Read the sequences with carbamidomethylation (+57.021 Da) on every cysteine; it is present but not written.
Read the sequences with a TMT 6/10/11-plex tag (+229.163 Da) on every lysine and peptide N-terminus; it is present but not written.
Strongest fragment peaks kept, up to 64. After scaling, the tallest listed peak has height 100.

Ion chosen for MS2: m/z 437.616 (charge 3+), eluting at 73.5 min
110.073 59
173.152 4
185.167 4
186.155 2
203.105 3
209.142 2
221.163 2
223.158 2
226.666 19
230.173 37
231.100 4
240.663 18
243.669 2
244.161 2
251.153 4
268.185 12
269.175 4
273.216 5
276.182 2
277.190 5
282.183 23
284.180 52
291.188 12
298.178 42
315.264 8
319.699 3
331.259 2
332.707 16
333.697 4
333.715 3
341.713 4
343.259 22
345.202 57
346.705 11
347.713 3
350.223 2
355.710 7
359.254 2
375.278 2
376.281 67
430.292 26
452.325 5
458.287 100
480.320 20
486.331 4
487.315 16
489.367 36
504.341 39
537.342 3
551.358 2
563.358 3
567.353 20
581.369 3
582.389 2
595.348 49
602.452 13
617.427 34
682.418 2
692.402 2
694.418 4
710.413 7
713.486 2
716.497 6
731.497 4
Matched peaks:
- 458.287: b2
- 376.281: y1
- 110.073: imm(H)
- 345.202: b1
- 595.348: b3
- 298.178: b3++
- 504.341: y2
- 230.173: whole tag
- 617.427: y3
- 430.292: a2
- 567.353: a3
- 487.315: y2-NH3
- 716.497: y4
- 486.331: y2-H2O
- 694.418: b4
- 251.153: internal LH
- 347.713: b4++
- 244.161: y2-NH3++
- 350.223: internal LHV
- 223.158: internal LH-CO
- 359.254: y1-NH3
Top hit: DLHVLQK (99%)
Mods: only the fixed ones | Formula: C54[13C]8H105N13[15N]2O15 | Share of listed intensity explained: 61% | Taxon: Desulfitobacterium hafniense | Neutral mass: 1309.826 Da

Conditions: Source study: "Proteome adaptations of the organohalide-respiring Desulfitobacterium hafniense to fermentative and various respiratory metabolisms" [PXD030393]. Source organism: Desulfitobacterium hafniense DCB-2. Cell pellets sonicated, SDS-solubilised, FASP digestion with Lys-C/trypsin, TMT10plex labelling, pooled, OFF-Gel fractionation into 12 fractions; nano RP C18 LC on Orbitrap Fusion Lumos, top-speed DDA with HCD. Experimental condition: strain: DCB-2; material: cells; extract: OFF-Gel peptide fraction; fraction: 09. Digest: trypsin. Spectra were acquired by HCD fragmentation; the instrument was Orbitrap Fusion Lumos.